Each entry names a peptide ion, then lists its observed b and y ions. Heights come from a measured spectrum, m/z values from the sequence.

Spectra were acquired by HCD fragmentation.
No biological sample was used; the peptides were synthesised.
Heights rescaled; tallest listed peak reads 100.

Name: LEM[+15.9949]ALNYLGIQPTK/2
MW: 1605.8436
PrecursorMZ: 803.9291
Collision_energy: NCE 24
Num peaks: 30
147.113 7 y_1
243.134 17 b_2
248.160 4 y_2
345.213 100 y_3
390.169 29 b_3
461.206 39 b_4
473.272 38 y_4
517.287 1 y_9 2+
573.830 1 y_10 2+
574.291 26 b_5
586.356 7 y_5
609.348 1 y_11 2+
643.377 61 y_6
682.866 33 y_12 2+
688.333 11 b_6
747.387 6 y_13 2+
756.461 39 y_7
851.397 13 b_7
919.525 30 y_8
964.481 9 b_8
1021.502 6 b_9
1033.568 62 y_9
1134.586 8 b_10
1146.652 22 y_10
1217.689 21 y_11
1262.645 8 b_11
1359.698 1 b_12
1364.724 8 y_12
1460.745 1 b_13
1493.767 1 y_13

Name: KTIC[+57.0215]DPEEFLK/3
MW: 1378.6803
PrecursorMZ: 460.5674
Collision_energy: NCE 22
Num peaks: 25
147.113 9 y_1
230.150 4 b_2
252.136 12 b_4 2+
260.197 3 y_2
309.649 13 b_5 2+
343.234 22 b_3
358.176 9 b_6 2+
381.705 100 y_6 2+
407.265 9 y_3
422.697 1 b_7 2+
439.219 5 y_7 2+
487.218 1 b_8 2+
503.265 15 b_4
519.234 4 y_8 2+
536.308 33 y_4
575.776 1 y_9 2+
617.295 1 b_10 2+
618.292 71 b_5
665.350 20 y_5
715.344 4 b_6
762.403 59 y_6
844.387 4 b_7
877.430 6 y_7
973.430 4 b_8
1120.498 3 b_9

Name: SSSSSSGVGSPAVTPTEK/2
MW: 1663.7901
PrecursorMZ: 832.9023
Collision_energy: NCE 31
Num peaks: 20
147.113 7 y_1
175.071 11 b_2
262.103 5 b_3
276.155 7 y_2
349.135 4 b_4
377.203 5 y_3
436.167 3 b_5
474.256 100 y_4
575.304 67 y_5
674.372 10 y_6
823.343 3 b_10
842.462 39 y_8
986.515 5 y_10
991.433 3 b_12
1090.501 4 b_13
1142.605 22 y_12
1191.549 3 b_14
1229.637 19 y_13
1316.669 11 y_14
1403.701 4 y_15

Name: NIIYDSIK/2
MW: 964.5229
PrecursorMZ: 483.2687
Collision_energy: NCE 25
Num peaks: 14
147.113 2 y_1
228.134 29 b_2
260.197 1 y_2
313.163 1 y_5 2+
341.218 4 b_3
347.229 4 y_3
369.705 2 y_6 2+
426.247 1 y_7 2+
462.256 4 y_4
504.282 1 b_4
625.319 31 y_5
706.341 1 b_6
738.403 100 y_6
851.487 1 y_7

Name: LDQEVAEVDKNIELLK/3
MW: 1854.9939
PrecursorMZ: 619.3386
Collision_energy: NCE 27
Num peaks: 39
147.113 9 y_1
229.118 40 b_2
260.197 7 y_2
357.177 14 b_3
365.229 1 y_6 2+
373.281 6 y_3
429.276 4 y_7 2+
486.219 6 b_4
486.790 3 y_8 2+
502.324 4 y_4
536.324 8 y_9 2+
564.283 1 b_10 2+
585.288 3 b_5
600.845 11 y_10 2+
615.408 2 y_5
621.304 1 b_11 2+
636.364 43 y_11 2+
656.325 2 b_6
685.898 48 y_12 2+
729.451 6 y_6
750.419 54 y_13 2+
785.368 1 b_7
798.909 1 b_14 2+
814.449 77 y_14 2+
855.451 2 b_15 2+
857.545 4 y_7
871.962 100 y_15 2+
884.436 1 b_8
972.572 6 y_8
999.463 1 b_9
1071.641 4 y_9
1127.558 1 b_10
1200.683 3 y_10
1241.601 1 b_11
1271.721 5 y_11
1370.789 1 y_12
1483.728 1 b_13
1499.832 1 y_13
1596.812 1 b_14

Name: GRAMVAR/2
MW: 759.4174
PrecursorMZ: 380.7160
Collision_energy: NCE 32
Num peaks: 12
175.119 80 y_1
214.130 12 b_2
238.636 1 y_4 2+
246.156 14 y_2
285.167 4 b_3
345.224 25 y_3
352.205 5 y_6 2+
416.207 28 b_4
476.265 43 y_4
515.276 46 b_5
547.302 100 y_5
586.313 28 b_6